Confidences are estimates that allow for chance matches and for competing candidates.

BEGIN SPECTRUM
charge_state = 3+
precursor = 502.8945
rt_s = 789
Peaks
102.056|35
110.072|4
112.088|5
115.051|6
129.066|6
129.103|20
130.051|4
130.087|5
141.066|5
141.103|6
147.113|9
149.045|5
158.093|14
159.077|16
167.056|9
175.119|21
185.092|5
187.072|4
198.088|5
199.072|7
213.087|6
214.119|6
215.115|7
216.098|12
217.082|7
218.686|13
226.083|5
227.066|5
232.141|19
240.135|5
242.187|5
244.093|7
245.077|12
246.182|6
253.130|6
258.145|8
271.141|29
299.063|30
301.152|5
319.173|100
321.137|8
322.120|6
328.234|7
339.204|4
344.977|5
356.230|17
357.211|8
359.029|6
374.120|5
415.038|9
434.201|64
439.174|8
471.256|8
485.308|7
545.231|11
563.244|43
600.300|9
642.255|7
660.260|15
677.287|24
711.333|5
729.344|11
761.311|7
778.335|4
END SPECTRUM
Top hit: LK(gg)DEETNEDSGR - very strong, 99%
Elemental formula: C58H95N19O28
Monoisotopic mass: 1505.6594 Da
Precursor error: +1.5 ppm
Matched intensity: 63%
Cleavages seen: 10 of 11
Precursor neutral mass: 1505.662 Da
Order taken from the database: L1-K2
Fragment annotation:
102.056 imm E
112.088 imm R-NH3
158.093 y1-NH3+
175.119 y1+
198.088 int TN-H2O
215.115 y2-NH3+
216.098 int TN
217.082 int DE-CO
226.083 int NE-H2O
227.066 int DE-H2O
232.141 y2+
244.093 int NE
245.077 int DE
319.173 y3+
328.234 a2+
339.204 b2-NH3+
356.230 b2+
374.120 int DEE
434.201 y4+
471.256 b3+
545.231 y5-H2O+
563.244 y5+
600.300 b4+
660.260 y6-NH3+
677.287 y6+
711.333 b5-H2O+
729.344 b5+
761.311 y7-NH3+
778.335 y7+

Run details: The sample derives from Homo sapiens. The study develops a data-independent acquisition workflow for antibody-enriched diGly (ubiquitin remnant) peptides and applies it to TNF signaling and the circadian ubiquitinome in human cell lines. Experimental condition: strain: U2OS; material: cells; treatment: MG132 (proteasome inhibitor); dose: 10 µM; time: 4 h; medium: DMEM with 10% fetal bovine serum; extract: diGly (K-ε-GG) antibody enrichment; fraction: pool P2. Cleavage enzyme: trypsin. Acquisition: HCD on Q Exactive.